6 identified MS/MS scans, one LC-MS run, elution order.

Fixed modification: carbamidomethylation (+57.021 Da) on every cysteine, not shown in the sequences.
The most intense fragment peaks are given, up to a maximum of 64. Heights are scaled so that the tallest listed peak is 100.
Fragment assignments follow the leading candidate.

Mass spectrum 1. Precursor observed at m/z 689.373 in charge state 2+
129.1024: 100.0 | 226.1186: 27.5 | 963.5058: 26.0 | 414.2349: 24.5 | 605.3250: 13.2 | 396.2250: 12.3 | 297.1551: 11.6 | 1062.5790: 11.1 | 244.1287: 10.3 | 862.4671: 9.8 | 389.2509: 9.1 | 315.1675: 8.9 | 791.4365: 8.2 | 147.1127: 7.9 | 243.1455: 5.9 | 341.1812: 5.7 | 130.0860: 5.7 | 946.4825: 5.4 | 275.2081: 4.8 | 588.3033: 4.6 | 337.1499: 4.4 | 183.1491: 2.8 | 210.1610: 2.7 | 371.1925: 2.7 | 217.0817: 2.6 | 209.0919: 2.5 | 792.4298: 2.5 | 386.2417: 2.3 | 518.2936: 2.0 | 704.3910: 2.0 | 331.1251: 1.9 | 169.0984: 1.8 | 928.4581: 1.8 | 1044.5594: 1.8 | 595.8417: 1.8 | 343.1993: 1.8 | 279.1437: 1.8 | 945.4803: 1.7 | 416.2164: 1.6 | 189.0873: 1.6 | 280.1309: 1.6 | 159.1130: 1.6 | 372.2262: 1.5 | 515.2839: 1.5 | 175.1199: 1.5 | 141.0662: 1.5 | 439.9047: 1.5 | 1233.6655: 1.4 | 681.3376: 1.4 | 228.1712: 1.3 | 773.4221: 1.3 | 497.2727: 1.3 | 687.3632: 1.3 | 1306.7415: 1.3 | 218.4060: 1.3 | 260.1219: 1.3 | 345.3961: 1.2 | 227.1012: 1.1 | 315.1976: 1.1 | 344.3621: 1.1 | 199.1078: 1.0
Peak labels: {"147.11": "y1 +K", "275.21": "y2 +K", "389.25": "y3 +N", "518.29": "y4 +E", "605.33": "y5 +S", "704.39": "y6 +V", "862.47": "y8 +AS", "963.51": "y9 +T", "1062.58": "y10 +V", "595.84": "y11^2+ +K", "315.17": "b3 +ADK", "414.23": "b4 +V", "515.28": "b5 +T", "129.10": "y1-H2O", "130.09": "y1-NH3", "372.23": "y3-NH3", "588.30": "y5-NH3", "687.36": "y6-NH3", "773.42": "y7-H2O", "946.48": "y9-NH3", "1044.56": "y10-H2O", "297.16": "b3-H2O", "396.23": "b4-H2O", "497.27": "b5-H2O", "386.24": "a4", "189.09": "internal-SE-CO", "217.08": "internal-SE", "228.17": "internal-KV", "243.15": "internal-NK", "244.13": "internal-DK", "260.12": "internal-TAS", "331.13": "internal-SEN", "343.20": "internal-DKV"}
Proposed sequence: ADKVTASVSENKK picked at isotope +1
Posterior probability: 0.99
Could also be: -
Mods: none | Calculated monoisotopic mass: 1375.7307 Da | Matched intensity: 78%

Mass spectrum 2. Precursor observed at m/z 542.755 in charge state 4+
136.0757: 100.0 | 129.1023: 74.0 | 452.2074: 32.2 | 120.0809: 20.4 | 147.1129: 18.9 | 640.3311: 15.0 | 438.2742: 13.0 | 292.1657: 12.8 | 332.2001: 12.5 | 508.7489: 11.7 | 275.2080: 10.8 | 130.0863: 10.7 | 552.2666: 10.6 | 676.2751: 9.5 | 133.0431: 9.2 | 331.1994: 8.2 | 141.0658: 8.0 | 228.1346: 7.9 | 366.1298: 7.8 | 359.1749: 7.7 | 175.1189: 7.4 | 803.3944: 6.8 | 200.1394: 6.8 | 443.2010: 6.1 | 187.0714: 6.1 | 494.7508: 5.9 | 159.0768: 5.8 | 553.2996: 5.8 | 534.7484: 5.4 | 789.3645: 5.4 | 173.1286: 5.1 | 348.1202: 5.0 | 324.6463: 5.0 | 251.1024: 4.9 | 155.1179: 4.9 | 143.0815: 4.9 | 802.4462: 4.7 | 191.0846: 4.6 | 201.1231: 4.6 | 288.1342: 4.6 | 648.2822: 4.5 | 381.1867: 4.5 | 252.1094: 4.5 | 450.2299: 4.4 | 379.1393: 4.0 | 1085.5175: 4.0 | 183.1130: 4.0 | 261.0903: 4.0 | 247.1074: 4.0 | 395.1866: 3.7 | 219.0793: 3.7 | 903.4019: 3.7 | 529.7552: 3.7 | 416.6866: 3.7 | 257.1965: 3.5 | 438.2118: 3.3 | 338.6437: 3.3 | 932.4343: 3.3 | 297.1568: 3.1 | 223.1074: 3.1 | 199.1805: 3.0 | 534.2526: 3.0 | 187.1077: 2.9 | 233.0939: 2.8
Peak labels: {"147.11": "y1 +K", "275.21": "y2 +K", "438.27": "y3 +Y", "553.30": "y4 +D", "640.33": "y5 +S", "803.39": "y6 +Y", "932.43": "y7 +E", "187.07": "b2 +AD", "676.28": "b6", "338.64": "b6^2+", "789.36": "b7 +L", "395.19": "b7^2+", "903.40": "b8 +N", "452.21": "b8^2+", "508.75": "b9^2+ +L", "552.27": "b10^2+ +S", "129.10": "y1-H2O", "130.09": "y1-NH3", "257.20": "y2-H2O", "443.20": "b8-H2O^2+", "1085.52": "b10-H2O", "159.08": "a2", "648.28": "a6", "173.13": "internal-LS-CO", "183.11": "internal-LS-H2O", "191.08": "internal-SM-CO", "200.14": "internal-LN-CO", "201.12": "internal-LS", "219.08": "internal-SM", "223.11": "internal-YS-CO", "228.13": "internal-LN", "233.09": "internal-ME-CO", "251.10": "internal-YS", "252.11": "internal-HN", "261.09": "internal-ME", "292.17": "internal-YK", "348.12": "internal-SME", "366.13": "internal-YSD", "136.08": "immonium Y"}
Proposed sequence: ADTHNHLNLSMEYSDYKK picked at isotope +2
Posterior probability: 0.99
Could also be: -
Mods: none | Calculated monoisotopic mass: 2164.9848 Da | Matched intensity: 75%

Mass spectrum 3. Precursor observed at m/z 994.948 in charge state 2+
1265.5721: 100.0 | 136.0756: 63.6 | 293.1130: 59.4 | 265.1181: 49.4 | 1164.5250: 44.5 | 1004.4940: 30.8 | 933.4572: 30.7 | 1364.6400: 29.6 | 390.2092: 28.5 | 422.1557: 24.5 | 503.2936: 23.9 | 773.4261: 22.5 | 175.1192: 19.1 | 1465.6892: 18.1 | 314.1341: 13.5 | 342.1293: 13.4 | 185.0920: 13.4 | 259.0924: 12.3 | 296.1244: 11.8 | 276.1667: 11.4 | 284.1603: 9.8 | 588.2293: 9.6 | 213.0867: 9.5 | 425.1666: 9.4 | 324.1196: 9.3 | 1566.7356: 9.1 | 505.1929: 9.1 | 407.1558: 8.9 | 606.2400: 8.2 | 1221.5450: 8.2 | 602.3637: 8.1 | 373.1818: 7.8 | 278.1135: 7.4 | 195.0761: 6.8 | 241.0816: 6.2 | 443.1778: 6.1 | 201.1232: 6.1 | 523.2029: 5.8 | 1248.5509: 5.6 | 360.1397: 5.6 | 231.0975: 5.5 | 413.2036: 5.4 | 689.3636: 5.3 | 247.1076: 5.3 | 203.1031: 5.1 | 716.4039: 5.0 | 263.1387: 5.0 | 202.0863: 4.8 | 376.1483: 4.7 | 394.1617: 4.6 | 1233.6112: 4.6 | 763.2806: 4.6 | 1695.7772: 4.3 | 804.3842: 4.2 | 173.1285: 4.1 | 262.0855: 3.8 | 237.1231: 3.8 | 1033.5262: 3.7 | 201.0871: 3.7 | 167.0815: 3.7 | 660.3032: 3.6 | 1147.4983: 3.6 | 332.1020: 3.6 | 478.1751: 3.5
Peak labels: {"175.12": "y1 +R", "276.17": "y2 +T", "390.21": "y3 +N", "503.29": "y4 +I", "602.36": "y5 +V", "716.40": "y6 +N", "773.43": "y7 +G", "933.46": "y8 +C", "1004.49": "y9 +A", "1164.53": "y10 +C", "1265.57": "y11 +T", "1364.64": "y12 +V", "1465.69": "y13 +T", "1566.74": "y14 +T", "1695.78": "y15 +E", "293.11": "b2 +YE", "422.16": "b3 +E", "523.20": "b4 +T", "373.18": "y3-NH3", "1147.50": "y10-NH3", "1248.55": "y11-NH3", "505.19": "b4-H2O", "606.24": "b5-H2O", "265.12": "a2", "394.16": "a3", "173.13": "internal-TV-CO", "185.09": "internal-TT-H2O", "201.12": "internal-TV", "203.10": "internal-TT", "213.09": "internal-ET-H2O", "231.10": "internal-ET", "241.08": "internal-EE-H2O", "259.09": "internal-EE", "262.09": "internal-TC", "332.10": "internal-CGN", "342.13": "internal-EET-H2O", "360.14": "internal-EET", "136.08": "immonium Y"}
Proposed sequence: YEETTVTCACGNVINTR picked at isotope +1
Posterior probability: 0.99
Could also be: -
Mods: only the fixed ones | Calculated monoisotopic mass: 1986.8775 Da | Matched intensity: 81%

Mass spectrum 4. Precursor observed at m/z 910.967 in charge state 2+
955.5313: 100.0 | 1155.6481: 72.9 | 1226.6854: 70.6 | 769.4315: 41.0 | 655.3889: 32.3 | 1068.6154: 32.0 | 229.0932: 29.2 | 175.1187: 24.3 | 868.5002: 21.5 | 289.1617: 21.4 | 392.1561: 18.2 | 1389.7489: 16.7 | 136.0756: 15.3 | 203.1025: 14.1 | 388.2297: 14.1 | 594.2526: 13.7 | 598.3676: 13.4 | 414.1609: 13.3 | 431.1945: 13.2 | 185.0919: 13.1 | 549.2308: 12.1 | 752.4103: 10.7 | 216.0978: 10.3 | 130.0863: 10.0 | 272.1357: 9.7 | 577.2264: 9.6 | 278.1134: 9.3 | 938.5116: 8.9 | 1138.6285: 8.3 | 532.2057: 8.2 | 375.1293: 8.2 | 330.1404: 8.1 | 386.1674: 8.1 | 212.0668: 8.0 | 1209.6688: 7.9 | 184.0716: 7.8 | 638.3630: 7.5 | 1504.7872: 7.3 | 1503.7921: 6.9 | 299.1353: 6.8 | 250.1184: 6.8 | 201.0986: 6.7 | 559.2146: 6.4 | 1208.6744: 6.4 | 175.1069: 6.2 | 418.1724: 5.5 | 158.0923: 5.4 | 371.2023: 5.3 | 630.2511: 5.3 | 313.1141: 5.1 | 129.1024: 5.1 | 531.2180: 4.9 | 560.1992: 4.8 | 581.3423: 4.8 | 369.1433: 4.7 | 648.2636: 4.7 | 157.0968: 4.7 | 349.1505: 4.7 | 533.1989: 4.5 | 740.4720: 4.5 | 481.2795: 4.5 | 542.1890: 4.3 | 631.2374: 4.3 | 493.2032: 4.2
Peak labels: {"175.12": "y1 +R", "289.16": "y2 +N", "388.23": "y3 +V", "598.37": "y5 +PI", "655.39": "y6 +G", "769.43": "y7 +N", "868.50": "y8 +V", "955.53": "y9 +S", "1068.62": "y10 +I", "1155.65": "y11 +S", "1226.69": "y12 +A", "1389.75": "y13 +Y", "1503.79": "y14 +N", "203.10": "b2 +TT", "594.25": "b5 +NNY", "158.09": "y1-NH3", "272.14": "y2-NH3", "371.20": "y3-NH3", "581.34": "y5-NH3", "638.36": "y6-NH3", "938.51": "y9-NH3", "1138.63": "y11-NH3", "1208.67": "y12-H2O", "1209.67": "y12-NH3", "185.09": "b2-H2O", "299.14": "b3-H2O", "414.16": "b4-NH3", "577.23": "b5-NH3", "648.26": "b6-NH3", "175.11": "a2", "201.10": "internal-NN-CO", "216.10": "internal-TN", "229.09": "internal-NN", "250.12": "internal-NY-CO", "278.11": "internal-NY", "330.14": "internal-TNN", "349.15": "internal-NYA", "392.16": "internal-NNY", "493.20": "internal-TNNY", "136.08": "immonium Y", "1504.79": "y14 isotope"}
Proposed sequence: TTNNYASISVNGPIVNR picked at isotope +1
Posterior probability: 0.99
Could also be: -
Mods: none | Calculated monoisotopic mass: 1818.9224 Da | Matched intensity: 83%

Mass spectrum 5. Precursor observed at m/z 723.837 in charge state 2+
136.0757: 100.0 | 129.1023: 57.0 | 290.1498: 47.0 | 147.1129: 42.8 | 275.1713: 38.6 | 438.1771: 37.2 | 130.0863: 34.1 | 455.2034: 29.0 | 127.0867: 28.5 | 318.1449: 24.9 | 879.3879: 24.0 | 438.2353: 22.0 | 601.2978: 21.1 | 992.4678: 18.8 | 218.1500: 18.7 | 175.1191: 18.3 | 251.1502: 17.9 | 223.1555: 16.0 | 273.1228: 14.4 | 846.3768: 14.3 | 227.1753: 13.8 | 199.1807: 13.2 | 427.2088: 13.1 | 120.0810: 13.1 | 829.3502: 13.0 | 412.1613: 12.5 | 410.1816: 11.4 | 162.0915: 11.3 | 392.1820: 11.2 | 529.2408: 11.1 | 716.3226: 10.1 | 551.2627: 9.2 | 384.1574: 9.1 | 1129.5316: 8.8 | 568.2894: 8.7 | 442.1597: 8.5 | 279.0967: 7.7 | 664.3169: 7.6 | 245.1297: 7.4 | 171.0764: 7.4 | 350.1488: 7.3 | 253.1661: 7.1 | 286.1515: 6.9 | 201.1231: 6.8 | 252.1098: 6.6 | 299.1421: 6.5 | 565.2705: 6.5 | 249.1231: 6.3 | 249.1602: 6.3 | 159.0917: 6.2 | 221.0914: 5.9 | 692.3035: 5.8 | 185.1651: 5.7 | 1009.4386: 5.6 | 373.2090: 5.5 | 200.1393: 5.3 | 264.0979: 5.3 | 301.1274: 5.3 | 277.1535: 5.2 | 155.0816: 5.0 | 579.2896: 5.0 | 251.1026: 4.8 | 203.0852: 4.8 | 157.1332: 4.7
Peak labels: {"147.11": "y1 +K", "218.15": "y2 +A", "275.17": "y3 +G", "438.24": "y4 +Y", "601.30": "y5 +Y", "716.32": "y6 +D", "879.39": "y7 +Y", "992.47": "y8 +L", "1129.53": "y9 +H", "565.27": "y9^2+", "155.08": "b1 +(+26)-Q", "318.14": "b2 +Y", "455.20": "b3 +H", "568.29": "b4 +L", "846.38": "b6 +YD", "1009.44": "b7 +Y", "129.10": "y1-H2O", "130.09": "y1-NH3", "200.14": "y2-H2O", "201.12": "y2-NH3", "350.15": "y6-NH3^2+", "438.18": "b3-NH3", "551.26": "b4-NH3", "829.35": "b6-NH3", "127.09": "a1", "290.15": "a2", "427.21": "a3", "221.09": "internal-YG", "223.16": "internal-HL-CO", "249.16": "internal-LY-CO", "251.10": "internal-YD-CO", "251.15": "internal-HL", "277.15": "internal-LY", "279.10": "internal-YD", "301.13": "internal-YH", "384.16": "internal-YYG", "392.18": "internal-LYD", "442.16": "internal-YDY", "529.24": "internal-HLYD", "136.08": "immonium Y"}
Proposed sequence: (+26)-QYHLYDYYGAK
Posterior probability: 0.85
Could also be: -
Mods: an acetaldehyde adduct on the N-terminus | Calculated monoisotopic mass: 1445.6616 Da | Matched intensity: 79%

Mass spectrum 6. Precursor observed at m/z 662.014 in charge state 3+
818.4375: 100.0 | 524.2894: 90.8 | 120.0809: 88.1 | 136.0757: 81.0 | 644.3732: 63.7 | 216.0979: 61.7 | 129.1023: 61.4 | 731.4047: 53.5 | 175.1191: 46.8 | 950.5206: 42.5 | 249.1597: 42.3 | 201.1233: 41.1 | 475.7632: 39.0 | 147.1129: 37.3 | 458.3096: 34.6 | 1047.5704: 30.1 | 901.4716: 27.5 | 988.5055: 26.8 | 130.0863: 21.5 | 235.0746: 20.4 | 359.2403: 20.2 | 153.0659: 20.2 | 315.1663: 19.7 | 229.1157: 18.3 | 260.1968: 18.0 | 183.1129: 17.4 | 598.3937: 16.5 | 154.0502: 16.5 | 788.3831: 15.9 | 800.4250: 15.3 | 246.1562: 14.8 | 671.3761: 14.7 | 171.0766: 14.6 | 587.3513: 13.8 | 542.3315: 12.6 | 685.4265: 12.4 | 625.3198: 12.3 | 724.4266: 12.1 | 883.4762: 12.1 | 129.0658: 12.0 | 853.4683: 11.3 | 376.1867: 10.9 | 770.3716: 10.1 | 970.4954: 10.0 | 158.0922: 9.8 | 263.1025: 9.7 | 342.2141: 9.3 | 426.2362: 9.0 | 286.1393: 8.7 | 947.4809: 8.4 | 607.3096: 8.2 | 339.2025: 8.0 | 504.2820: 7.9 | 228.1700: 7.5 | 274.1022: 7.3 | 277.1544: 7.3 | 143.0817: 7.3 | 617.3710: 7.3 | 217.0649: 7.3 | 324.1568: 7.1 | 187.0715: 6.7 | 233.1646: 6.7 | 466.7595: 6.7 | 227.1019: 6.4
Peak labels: {"175.12": "y1 +R", "246.16": "y2 +A", "359.24": "y3 +L", "458.31": "y4 +V", "587.35": "y5 +E", "644.37": "y6 +G", "731.40": "y7 +S", "216.10": "b2 +TN", "315.17": "b3 +V", "542.33": "b5 +KV", "671.38": "b6 +E", "818.44": "b7 +F", "158.09": "y1-NH3", "342.21": "y3-NH3", "901.47": "y9-CH4SO", "988.51": "y10-CH4SO", "426.24": "b4-NH3", "800.43": "b7-H2O", "274.10": "internal-SGE", "286.14": "internal-GEV", "376.19": "internal-VEF", "504.28": "internal-KVEF", "120.08": "immonium F"}
Proposed sequence: TNVKVEFLSM(ox)SSGEVLAR picked at isotope +1
Posterior probability: 0.99
Could also be: -
Mods: oxidation on M10 | Calculated monoisotopic mass: 1982.0143 Da | Matched intensity: 45%

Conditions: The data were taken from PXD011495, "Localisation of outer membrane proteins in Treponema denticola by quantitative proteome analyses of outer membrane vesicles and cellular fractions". The sample derives from Treponema denticola ATCC 35405. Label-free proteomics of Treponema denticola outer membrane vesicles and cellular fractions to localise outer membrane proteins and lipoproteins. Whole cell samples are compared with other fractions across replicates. Sample details: strain: ATCC 35405. Proteins were subjected to digestion with trypsin. The experiment used Q Exactive as its mass spectrometer.